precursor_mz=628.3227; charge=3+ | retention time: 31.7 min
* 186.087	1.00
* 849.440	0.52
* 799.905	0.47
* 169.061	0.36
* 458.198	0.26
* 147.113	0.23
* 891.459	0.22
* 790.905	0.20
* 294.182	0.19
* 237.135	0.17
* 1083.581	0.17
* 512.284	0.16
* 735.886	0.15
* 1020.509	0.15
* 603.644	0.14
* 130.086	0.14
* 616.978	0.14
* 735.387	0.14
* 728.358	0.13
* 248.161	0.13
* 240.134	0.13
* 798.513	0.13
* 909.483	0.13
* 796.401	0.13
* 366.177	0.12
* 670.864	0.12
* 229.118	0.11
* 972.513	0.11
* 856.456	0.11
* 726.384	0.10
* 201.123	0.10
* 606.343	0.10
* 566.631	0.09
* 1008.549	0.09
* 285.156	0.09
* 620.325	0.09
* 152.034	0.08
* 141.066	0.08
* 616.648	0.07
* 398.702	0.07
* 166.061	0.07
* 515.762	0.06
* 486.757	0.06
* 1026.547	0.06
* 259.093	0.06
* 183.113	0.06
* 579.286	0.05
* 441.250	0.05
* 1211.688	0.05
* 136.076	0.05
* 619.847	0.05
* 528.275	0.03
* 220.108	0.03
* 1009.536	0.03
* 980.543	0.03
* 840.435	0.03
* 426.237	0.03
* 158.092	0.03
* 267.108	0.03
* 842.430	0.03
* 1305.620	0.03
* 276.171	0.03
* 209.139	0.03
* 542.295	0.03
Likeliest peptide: GQVEEEKGGIKTDAFFK
Probability: 0.99
PTMs: none; Elemental formula: C84H131N21O28; Theoretical neutral mass: 1881.9472 Da; Precursor error: -0.5 ppm; Cleavages seen: 12 of 16; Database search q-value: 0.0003; Measured neutral mass: 1881.946 Da; Residues whose order the peaks leave open: G1-Q2, G8-I10, T12-D13
Fragment annotation:
* 130.086 = y1-NH3
* 147.113 = y1
* 158.092 = a2
* 169.061 = b2-NH3
* 186.087 = b2
* 201.123 = int(VE-CO)
* 229.118 = int(VE)
* 259.093 = int(EE)
* 276.171 = y2-H2O
* 285.156 = b3
* 294.182 = y2
* 441.250 = y3
* 512.284 = y4
* 542.295 = y10 2+
* 566.631 = y15 3+
* 606.343 = y11 2+
* 670.864 = y12 2+
* 726.384 = y13-H2O 2+
* 728.358 = y6
* 735.387 = y13 2+
* 735.886 = y13 2+ iso1
* 790.905 = y14-H2O 2+
* 799.905 = y14 2+
* 840.435 = y15-H2O 2+
* 849.440 = y15 2+
* 856.456 = y7
* 1008.549 = y9-H2O
* 1009.536 = y9-NH3
* 1083.581 = y10
* 1211.688 = y11

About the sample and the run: Digestion protease: trypsin. Source instrument: Q Exactive HF.